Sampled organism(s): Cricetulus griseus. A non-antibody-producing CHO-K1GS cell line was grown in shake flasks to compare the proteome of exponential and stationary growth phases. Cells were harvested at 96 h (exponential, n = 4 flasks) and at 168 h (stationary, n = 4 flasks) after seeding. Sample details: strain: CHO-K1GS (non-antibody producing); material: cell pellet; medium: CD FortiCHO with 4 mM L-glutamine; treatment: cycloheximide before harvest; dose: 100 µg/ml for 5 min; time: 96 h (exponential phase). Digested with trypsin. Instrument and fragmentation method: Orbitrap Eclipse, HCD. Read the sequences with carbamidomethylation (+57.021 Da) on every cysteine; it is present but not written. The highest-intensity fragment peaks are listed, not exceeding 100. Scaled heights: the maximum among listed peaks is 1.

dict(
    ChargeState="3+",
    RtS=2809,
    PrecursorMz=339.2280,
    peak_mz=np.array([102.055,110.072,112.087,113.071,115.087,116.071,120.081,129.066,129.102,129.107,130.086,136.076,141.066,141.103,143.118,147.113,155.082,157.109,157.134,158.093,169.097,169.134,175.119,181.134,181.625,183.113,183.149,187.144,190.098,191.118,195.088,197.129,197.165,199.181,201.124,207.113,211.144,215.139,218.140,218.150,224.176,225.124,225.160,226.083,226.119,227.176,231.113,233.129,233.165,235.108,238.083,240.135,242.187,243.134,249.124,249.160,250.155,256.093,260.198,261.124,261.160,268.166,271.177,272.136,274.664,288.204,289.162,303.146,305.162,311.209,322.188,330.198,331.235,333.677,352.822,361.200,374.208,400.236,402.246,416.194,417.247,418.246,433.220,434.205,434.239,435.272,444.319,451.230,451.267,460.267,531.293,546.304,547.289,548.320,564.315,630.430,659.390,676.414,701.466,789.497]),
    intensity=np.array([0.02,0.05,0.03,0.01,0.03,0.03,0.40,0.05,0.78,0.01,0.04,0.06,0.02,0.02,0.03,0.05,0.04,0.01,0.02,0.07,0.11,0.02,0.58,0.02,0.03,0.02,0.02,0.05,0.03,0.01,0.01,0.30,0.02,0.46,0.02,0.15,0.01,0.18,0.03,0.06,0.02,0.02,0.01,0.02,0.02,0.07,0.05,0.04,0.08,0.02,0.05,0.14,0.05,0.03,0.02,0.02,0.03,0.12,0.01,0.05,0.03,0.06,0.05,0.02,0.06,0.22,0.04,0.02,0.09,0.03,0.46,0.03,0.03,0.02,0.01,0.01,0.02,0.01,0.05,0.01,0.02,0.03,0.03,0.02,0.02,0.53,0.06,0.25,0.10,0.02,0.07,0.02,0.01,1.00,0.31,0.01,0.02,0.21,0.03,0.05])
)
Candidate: LIIKPYLR (high, 99%)
Elemental formula: C50H86N12O10
Precursor error: +3.1 ppm
Share of listed intensity explained: 35%
Bond coverage: 6 of 7
Residues the ladder does not order: none
Peak assignments:
175.119,y1
288.204,y2
451.267,y3
548.320,y4
274.664,y4(2+)
676.414,y5
789.497,y6
227.176,b2
157.109,y1-H2O
158.093,y1-NH3
271.177,y2-NH3
434.239,y3-NH3
531.293,y4-NH3
659.390,y5-NH3
330.198,y5-NH3(2+)
199.181,a2
374.208,PYL internal
112.087,imm(R-NH3)
136.076,imm(Y)